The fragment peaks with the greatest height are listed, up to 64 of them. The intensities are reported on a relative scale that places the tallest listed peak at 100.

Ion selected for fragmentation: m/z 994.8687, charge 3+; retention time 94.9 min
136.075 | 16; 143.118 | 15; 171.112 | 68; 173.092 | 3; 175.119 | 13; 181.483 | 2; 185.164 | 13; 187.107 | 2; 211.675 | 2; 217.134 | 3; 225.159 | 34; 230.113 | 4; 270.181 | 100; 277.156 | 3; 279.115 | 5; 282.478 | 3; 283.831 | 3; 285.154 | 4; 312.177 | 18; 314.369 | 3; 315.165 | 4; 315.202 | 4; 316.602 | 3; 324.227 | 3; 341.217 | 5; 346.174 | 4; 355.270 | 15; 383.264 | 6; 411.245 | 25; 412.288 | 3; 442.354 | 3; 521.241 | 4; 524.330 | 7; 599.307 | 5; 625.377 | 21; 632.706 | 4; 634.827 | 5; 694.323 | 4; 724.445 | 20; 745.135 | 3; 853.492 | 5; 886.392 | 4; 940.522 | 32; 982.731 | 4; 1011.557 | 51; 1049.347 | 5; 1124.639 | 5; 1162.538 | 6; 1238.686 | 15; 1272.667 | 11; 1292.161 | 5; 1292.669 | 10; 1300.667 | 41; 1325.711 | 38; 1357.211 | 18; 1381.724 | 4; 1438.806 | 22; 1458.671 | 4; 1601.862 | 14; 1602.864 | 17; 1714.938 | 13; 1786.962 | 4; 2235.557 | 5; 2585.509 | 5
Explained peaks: 175.119 [y(1) +R] | 312.177 [y(2) +H] | 411.245 [y(3) +V] | 524.330 [y(4) +L] | 625.377 [y(5) +T] | 724.445 [y(6) +V] | 853.492 [y(7) +E] | 940.522 [y(8) +S] | 1011.557 [y(9) +A] | 1124.639 [y(10) +I] | 1238.686 [y(11) +N] | 1325.711 [y(12) +S] | 1438.806 [y(13) +L] | 1601.862 [y(14) +Y] | 1714.938 [y(15) +L] | 1300.667 [y(25)++] | 1357.211 [y(26)++ +I] | 171.112 [b(2) +VA] | 270.181 [b(3) +V] | 383.264 [b(4) +I] | 1381.724 [b(15)] | 1292.161 [y(25)-NH3++] | 143.118 [a(2)] | 355.270 [a(4)] | 173.092 [int. TA] | 277.156 [int. LY] | 285.154 [int. IGGG] | 315.165 [int. LSN] | 341.217 [int. AVIG] | 136.075 [Y immonium] | 1292.669 [y(25)-NH3++ iso1] | 1602.864 [y(14) iso1]
Candidate sequences:
* VAVIGGGNTAVEEALYLSNIASEVTLVHR [99%]
Elemental formula: C131H216N36O43
Explained intensity: 79%
Cleavages seen: 18 of 28
Protein match: Thioredoxin reductase (THSYN_25980, A0A2K8UEN8)
Observed mass: 2981.584 Da

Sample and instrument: The sample originates from Candidatus Thiodictyon syntrophicum str. Cad16. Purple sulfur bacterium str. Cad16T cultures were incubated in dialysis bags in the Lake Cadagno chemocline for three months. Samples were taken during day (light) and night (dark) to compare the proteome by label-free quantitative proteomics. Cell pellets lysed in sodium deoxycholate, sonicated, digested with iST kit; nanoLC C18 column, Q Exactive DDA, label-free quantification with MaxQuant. Conditions of this sample: strain: Cad16T; genome: GCA_002813775.1; material: cells from in situ dialysis bag culture; medium: autotrophic Pfennig's medium II; setting: Lake Cadagno chemocline, in situ. Proteins were proteolysed with trypsin. MS instrument: Q Exactive | fragmentation: HCD.